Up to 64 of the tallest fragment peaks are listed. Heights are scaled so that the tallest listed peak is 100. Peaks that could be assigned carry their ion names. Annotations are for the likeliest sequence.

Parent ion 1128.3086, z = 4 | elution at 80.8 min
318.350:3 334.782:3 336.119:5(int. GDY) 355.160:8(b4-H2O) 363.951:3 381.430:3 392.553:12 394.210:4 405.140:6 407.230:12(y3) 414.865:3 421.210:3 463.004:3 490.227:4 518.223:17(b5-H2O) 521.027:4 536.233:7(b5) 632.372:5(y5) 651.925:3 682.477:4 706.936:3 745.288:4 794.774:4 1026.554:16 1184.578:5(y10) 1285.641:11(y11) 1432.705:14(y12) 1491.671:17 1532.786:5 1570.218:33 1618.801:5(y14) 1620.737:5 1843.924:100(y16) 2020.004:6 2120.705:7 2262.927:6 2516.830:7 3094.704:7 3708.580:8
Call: SIGDYIPGMTERPYSETIEEVLSVPQSVFTSSSYQPKPYK (possible)

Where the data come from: Taxon: Schistosoma mansoni. Recorded for this sample: material: esophageal fragment; time: adult, 45 days after mouse infection. The protease here was trypsin.